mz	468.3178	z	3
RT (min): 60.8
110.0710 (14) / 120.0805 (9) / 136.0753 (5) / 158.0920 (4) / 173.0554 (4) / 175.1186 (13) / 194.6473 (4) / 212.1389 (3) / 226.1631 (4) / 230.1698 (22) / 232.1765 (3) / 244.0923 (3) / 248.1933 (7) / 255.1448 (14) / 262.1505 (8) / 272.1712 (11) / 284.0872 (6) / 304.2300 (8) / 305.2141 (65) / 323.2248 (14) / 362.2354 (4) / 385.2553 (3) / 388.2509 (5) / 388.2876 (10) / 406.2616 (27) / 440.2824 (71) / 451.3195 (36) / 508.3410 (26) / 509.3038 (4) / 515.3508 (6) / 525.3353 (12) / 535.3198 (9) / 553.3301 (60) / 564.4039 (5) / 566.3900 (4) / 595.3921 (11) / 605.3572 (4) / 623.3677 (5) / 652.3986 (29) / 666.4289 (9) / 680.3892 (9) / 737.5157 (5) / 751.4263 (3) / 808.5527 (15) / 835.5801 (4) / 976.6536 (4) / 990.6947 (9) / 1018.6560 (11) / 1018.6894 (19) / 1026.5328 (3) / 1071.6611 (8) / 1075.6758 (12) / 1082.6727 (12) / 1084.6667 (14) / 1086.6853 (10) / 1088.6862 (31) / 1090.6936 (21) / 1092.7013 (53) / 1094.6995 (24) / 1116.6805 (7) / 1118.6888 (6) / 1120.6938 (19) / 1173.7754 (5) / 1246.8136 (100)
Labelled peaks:
- 175.12: y1
- 272.17: y2
- 385.26: y3
- 595.39: y5
- 666.43: y6
- 737.52: b1
- 808.55: b2
- 1018.69: b4
- 566.39: b5^2
- 158.09: y1-17
- 255.14: y2-17
- 990.69: a4
- 305.21: whole tag
Top hit: (tmtpro)-K(tmtpro)APLLPR
Match confidence: 90%
Formula: C53[13C]14H117N13[15N]4O14; Calculated mass: 1401.9317 Da; Precursor error: -0.1 ppm; Backbone bonds with an ion: 5 of 6; Neutral mass: 1401.932 Da; Stretches of unproven order: P3-L4
Likely also present: (tmtpro)-TFVAGDGK(tmtpro) (3+, m/z 468.28): y1 451.32, y2 508.34, b2 553.33, y3 623.37, b3 652.40, y4 680.39, y5 751.43

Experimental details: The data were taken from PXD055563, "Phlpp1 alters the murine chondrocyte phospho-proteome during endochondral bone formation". The sample was sourced from Mus musculus. Sample conditions: material: chondrocytes; extract: total protein (unenriched); fraction: 09. The protein sample was treated with trypsin for digestion. MS instrument: Orbitrap Fusion Lumos.